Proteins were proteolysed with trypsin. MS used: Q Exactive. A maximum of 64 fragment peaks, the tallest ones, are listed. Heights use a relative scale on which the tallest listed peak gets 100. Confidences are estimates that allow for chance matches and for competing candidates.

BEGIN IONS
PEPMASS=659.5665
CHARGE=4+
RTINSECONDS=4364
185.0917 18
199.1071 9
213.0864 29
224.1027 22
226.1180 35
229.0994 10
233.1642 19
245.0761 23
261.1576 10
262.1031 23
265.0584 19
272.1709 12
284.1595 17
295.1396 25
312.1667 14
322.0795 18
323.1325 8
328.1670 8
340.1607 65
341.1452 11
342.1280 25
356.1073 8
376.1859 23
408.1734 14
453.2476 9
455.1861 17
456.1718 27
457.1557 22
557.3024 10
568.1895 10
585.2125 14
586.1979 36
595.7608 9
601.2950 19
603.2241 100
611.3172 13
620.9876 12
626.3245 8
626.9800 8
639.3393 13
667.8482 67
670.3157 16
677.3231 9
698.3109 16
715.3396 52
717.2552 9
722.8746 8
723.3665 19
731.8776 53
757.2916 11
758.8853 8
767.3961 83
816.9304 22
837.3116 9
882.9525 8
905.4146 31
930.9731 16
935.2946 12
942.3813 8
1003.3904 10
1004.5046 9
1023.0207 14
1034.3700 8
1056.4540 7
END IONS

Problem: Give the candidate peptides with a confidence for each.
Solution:
#1 S[Phospho]PGAPTPSPMVAQGTQTPHRPSTPR: 90%
#2 SPGAPT[Phospho]PSPMVAQGTQTPHRPSTPR: 10%
The doubt is over which residue is modified.

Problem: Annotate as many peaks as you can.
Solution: 272.1709 y2 +PR | 557.3024 y5 +PST | 284.1595 y7+++ +HR | 639.3393 y11++ | 667.8482 y12++ +G | 731.8776 y13++ +Q | 767.3961 y14++ +A | 816.9304 y15++ +V | 930.9731 y17++ +PM | 620.9876 y17+++ | 1023.0207 y19++ +PS | 265.0584 b2 +S[Phospho]P | 322.0795 b3 +G | 1003.3904 b10 | 722.8746 y13-H2O++ | 723.3665 y13-NH3++ | 758.8853 y14-NH3++ | 224.1027 b3-H3PO4 | 295.1396 b4-H3PO4 | 677.3231 b8-H3PO4 | 757.2916 b8-H2O | 905.4146 b10-H3PO4 | 226.1180 int(PGA) | 328.1670 int(PMV)